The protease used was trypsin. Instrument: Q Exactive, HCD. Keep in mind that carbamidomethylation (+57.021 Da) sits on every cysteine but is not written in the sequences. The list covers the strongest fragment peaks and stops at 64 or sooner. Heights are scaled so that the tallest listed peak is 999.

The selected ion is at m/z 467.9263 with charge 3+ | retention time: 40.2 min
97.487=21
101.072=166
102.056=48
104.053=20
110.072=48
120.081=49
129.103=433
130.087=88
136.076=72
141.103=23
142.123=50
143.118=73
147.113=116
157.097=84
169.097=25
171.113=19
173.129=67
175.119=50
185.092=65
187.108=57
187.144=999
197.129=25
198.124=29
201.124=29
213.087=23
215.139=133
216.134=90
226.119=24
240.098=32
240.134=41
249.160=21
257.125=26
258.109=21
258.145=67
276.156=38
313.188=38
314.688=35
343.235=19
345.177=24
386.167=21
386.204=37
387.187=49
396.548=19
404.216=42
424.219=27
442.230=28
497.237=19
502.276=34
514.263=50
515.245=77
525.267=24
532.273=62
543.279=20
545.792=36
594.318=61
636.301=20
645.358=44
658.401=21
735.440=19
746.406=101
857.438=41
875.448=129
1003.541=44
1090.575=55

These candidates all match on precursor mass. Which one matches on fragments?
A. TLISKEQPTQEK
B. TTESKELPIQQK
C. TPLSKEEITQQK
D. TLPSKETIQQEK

Best fit: D
In terms of matched b and y ions, the counts are 5 for A, 1 for B, 7 for C and 13 for D.

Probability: 99%
Peak labels:
- imm Q, 101.072
- imm E, 102.056
- y(1)-H2O, 129.103
- y(1)-NH3, 130.087
- y(1), 147.113
- int(PS-CO), 157.097
- int(PS), 185.092
- a(2), 187.144
- b(2)-H2O, 197.129
- int(SK-H2O), 198.124
- b(2), 215.139
- int(SK), 216.134
- int(QE-H2O), 240.098
- int(QQ), 257.125
- int(QE), 258.109
- y(2)-H2O, 258.145
- y(2), 276.156
- int(PSK), 313.188
- int(SKE), 345.177
- int(QQE), 386.167
- y(3)-H2O, 386.204
- y(3)-NH3, 387.187
- y(10) 3+, 396.548
- y(3), 404.216
- int(PSKE), 442.230
- y(8) 2+, 502.276
- y(4)-H2O, 514.263
- y(4)-NH3, 515.245
- y(4), 532.273
- int(PSKET), 543.279
- y(9) 2+, 545.792
- y(10) 2+, 594.318
- y(5), 645.358
- y(6), 746.406
- y(7)-H2O, 857.438
- y(7), 875.448
- y(8), 1003.541
- y(9), 1090.575